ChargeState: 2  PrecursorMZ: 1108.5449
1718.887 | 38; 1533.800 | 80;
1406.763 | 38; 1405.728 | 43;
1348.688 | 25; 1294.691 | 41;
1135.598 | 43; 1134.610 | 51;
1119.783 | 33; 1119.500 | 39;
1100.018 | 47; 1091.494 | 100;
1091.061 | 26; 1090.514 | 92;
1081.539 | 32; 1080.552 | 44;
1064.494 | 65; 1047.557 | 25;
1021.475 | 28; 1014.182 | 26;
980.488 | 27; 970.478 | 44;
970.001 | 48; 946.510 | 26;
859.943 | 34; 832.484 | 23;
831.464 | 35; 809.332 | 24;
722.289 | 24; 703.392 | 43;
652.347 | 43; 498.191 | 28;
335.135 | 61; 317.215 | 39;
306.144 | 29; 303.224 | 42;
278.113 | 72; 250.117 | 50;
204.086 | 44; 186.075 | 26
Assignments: 317.215: y3; 703.392: y7; 946.510: y9; 1047.557: y10; 1134.610: y11; 1405.728: y14; 1533.800: y16; 1718.887: y18; 859.943: y18 2+; 970.001: y20 2+; 278.113: b2; 335.135: b3; 498.191: b4; 722.289: b7-H2O; 1064.494: b11-H2O; 250.117: a2; 1100.018: precursor-NH3 2+
Match: (cam)-GYGYGQGAGTLSTDKGESLGIK
Match confidence: 0.35
Neutral mass: 2215.075 Da

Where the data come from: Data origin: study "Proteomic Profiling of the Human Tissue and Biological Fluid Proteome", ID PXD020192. Species sampled: Homo sapiens. Conditions of this sample: material: frontal cortex; clinical group: normal. The protease here was trypsin. Note that the data were acquired on Q Exactive HF with HCD fragmentation.